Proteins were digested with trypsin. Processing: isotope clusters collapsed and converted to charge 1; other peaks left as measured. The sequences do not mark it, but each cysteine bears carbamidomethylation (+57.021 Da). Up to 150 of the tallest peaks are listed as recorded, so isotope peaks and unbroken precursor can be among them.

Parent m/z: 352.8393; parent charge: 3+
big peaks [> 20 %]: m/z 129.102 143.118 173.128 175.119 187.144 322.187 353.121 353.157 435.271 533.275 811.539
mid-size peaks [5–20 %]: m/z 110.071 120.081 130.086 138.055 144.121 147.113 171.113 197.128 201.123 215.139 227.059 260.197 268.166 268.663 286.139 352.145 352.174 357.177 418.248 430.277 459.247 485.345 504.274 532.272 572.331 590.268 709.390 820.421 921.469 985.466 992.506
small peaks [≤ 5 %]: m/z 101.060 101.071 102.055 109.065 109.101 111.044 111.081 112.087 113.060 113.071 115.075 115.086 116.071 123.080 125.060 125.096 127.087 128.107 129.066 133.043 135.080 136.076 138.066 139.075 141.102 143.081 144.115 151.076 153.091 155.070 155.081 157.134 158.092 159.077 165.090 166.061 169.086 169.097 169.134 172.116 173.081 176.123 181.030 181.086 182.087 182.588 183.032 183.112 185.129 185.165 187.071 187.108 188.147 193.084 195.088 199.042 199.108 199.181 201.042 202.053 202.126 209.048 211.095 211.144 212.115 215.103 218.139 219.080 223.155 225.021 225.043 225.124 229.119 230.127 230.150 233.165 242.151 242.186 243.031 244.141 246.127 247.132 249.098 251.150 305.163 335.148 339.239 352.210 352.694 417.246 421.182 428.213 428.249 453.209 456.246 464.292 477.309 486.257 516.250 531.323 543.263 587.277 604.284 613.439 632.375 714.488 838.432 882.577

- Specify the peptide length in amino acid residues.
  A total of 8 residues.

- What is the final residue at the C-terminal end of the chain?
  Arginine (R)

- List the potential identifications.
  AM[Oxidation]EHLHFR
Match probability: 99%

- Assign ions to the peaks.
  * 102.06 = E immonium
* 110.07 = H immonium
* 112.09 = R-NH3 immonium
* 120.08 = F immonium
* 155.08 = b2-CH4SO
* 158.09 = y1-NH3
* 175.12 = y1
* 176.12 = y1 isotope
* 219.08 = b2
* 230.13 = y3++
* 305.16 = y2-NH3
* 322.19 = y2
* 421.18 = b4-CH4SO
* 459.25 = y3
* 572.33 = y4
* 709.39 = y5
* 820.42 = y6-H2O
* 838.43 = y6
* 921.47 = y7-CH4SO
* 985.47 = y7

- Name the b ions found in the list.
  b2.